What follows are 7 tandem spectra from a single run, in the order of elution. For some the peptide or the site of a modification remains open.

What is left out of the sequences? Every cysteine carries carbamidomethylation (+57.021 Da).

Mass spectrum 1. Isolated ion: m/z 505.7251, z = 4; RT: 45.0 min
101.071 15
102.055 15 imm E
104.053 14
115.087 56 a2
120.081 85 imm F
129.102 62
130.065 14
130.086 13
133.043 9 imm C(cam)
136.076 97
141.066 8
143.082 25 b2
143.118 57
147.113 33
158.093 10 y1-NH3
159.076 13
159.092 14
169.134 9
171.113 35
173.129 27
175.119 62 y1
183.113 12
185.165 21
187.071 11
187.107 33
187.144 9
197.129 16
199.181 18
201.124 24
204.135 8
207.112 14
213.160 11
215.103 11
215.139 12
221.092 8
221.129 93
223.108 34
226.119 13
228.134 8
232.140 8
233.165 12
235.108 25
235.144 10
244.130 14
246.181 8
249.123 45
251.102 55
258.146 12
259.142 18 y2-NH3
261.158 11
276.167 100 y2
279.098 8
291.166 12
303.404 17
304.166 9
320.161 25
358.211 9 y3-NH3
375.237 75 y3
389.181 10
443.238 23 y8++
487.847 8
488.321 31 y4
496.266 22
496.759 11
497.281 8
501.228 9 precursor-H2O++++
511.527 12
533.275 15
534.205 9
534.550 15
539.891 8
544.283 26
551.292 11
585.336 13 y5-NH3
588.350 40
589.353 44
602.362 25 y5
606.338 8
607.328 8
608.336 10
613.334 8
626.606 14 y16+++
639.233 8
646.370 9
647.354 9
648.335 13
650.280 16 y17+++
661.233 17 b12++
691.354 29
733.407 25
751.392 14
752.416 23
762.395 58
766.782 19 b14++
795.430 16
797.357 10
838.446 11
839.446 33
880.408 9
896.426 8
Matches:
1. AADKDTCFSTEGPNLVTR + a calcium ion in place of two protons (+37.947 Da) (site open) [90%]
From protein: Albumin (Alb, P07724)
Precursor neutral mass: 2018.871 Da

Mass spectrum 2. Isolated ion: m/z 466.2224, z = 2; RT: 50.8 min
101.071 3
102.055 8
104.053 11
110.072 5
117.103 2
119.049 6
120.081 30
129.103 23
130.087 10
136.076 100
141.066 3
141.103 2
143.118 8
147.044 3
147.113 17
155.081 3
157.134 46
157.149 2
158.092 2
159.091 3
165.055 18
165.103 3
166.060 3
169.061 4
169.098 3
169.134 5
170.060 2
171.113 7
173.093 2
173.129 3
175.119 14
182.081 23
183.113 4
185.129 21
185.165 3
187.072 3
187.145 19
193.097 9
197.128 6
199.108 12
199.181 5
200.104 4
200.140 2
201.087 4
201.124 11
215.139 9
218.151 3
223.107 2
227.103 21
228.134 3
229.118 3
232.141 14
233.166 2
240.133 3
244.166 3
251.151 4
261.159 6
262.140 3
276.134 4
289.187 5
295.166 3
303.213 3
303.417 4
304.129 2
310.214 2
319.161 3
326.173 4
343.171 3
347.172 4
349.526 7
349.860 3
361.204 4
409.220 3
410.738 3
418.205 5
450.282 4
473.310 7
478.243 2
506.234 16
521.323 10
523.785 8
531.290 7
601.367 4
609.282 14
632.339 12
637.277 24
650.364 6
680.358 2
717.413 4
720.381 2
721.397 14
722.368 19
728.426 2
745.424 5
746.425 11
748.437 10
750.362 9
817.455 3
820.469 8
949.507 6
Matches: unidentified
Precursor neutral mass: 930.430 Da

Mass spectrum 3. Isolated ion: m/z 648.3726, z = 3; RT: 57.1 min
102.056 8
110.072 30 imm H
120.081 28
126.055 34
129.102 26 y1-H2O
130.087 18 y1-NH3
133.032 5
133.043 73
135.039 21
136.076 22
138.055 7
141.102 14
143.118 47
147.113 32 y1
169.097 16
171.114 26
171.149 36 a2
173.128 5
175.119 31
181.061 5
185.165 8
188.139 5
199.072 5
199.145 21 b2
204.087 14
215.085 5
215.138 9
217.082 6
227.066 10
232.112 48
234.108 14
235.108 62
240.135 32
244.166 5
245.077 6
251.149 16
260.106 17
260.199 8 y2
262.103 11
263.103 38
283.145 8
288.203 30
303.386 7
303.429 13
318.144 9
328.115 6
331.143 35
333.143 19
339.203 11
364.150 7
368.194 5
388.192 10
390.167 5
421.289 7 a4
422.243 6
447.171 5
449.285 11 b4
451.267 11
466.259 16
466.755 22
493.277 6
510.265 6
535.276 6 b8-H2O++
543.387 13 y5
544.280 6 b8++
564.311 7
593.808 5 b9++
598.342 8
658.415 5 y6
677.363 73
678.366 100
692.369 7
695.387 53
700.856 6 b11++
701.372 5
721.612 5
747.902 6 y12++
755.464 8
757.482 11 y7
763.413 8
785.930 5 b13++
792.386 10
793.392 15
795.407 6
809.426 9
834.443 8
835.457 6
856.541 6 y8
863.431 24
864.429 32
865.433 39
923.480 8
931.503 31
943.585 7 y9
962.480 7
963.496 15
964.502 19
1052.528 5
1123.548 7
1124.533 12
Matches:
1. VVLHPN[HexNAc]HSVVDIGLIK [35%]
Precursor neutral mass: 1942.096 Da

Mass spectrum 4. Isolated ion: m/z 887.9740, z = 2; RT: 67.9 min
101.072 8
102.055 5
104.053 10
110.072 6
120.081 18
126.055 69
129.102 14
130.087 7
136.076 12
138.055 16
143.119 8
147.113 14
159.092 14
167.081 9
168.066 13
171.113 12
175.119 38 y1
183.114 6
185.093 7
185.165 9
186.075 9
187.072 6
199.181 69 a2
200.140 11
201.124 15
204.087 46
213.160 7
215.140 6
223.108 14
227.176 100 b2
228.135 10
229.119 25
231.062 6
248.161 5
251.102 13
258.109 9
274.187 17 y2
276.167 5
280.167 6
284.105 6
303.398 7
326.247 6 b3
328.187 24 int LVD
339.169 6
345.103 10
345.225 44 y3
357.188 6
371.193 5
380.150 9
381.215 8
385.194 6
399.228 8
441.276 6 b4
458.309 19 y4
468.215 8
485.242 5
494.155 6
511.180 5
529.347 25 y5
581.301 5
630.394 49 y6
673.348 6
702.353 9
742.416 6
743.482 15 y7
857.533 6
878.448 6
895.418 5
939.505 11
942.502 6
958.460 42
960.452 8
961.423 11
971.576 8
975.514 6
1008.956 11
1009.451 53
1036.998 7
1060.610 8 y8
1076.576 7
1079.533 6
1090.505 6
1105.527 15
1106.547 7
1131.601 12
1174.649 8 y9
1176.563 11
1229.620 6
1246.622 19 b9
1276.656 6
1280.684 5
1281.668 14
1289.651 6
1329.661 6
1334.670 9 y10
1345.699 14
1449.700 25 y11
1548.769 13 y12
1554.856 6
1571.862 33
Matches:
1. ILVDCNN[HexNAc]LTALAVR [50%]
2. ILVDCN[HexNAc]NLTALAVR [40%]
Positional isomers that this scan does not fully resolve.
From protein: Mucin-2 (Muc2, Q80Z19)
Precursor neutral mass: 1773.933 Da

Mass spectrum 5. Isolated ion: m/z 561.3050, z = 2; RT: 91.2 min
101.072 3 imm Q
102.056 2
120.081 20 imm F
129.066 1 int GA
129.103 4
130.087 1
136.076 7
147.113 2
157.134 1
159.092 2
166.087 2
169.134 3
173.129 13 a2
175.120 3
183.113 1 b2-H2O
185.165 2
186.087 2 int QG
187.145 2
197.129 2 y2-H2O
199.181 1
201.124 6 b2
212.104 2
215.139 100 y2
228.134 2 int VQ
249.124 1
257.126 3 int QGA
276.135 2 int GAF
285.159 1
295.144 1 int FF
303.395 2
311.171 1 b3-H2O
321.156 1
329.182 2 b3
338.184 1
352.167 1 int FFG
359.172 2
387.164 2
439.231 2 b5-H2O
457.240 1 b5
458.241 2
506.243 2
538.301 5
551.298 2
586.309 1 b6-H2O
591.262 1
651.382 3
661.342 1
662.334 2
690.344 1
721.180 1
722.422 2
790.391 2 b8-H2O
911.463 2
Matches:
1. TVQGAFFGVPV [65%]
Precursor neutral mass: 1120.595 Da

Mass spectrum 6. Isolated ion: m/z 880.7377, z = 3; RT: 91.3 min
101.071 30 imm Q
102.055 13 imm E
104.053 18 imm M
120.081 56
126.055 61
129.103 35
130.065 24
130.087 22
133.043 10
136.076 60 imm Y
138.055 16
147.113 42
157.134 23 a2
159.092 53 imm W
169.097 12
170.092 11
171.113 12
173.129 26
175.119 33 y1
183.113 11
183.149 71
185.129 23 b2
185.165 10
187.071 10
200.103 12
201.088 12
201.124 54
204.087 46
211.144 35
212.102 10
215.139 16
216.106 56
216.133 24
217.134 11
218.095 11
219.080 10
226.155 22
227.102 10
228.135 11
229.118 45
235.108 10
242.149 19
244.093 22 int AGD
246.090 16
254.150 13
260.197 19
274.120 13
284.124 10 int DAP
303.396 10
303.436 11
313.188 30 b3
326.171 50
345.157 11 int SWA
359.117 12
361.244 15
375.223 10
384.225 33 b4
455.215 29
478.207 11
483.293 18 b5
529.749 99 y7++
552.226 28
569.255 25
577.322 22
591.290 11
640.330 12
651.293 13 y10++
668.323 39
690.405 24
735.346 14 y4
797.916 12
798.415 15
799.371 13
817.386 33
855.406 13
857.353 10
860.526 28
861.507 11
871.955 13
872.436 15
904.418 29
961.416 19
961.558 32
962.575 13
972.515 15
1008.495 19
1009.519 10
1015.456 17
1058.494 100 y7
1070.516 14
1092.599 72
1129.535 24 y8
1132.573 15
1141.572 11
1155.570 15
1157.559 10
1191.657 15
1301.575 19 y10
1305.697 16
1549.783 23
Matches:
1. ALQAVYSMMSWAGDAPPEGWN[HexNAc]R [40%]
Precursor neutral mass: 2639.191 Da

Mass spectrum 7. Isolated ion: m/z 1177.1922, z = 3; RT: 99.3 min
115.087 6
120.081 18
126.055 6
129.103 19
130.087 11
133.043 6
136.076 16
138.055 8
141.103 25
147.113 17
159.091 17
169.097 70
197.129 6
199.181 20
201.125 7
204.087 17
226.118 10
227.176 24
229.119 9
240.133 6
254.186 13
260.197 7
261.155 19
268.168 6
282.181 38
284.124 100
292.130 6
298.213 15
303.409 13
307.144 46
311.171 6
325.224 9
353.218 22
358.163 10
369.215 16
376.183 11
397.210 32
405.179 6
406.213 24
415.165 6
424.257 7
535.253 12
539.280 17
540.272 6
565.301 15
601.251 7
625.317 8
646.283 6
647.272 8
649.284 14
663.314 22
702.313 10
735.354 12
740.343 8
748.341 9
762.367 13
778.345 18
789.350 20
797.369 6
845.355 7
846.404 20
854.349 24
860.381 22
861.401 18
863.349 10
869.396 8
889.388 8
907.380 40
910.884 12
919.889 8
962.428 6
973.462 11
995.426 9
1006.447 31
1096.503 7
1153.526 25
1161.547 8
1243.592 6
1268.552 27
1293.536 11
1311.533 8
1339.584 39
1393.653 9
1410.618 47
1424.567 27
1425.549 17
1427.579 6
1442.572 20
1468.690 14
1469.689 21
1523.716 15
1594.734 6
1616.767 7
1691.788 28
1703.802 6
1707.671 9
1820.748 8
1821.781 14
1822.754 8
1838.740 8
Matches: none found
Precursor neutral mass: 3528.555 Da

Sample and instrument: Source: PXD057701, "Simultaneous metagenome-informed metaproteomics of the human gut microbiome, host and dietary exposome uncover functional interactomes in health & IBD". The study covers Homo sapiens and Mus musculus. Stool lysed in 5% SDS, S-trap tryptic digestion, Oasis HLB cleanup; nanoUPLC HSS T3 C18, 155 min gradient; Q Exactive HF-X data-dependent Top10 label-free acquisition. The protease used was trypsin. Acquired with HCD fragmentation.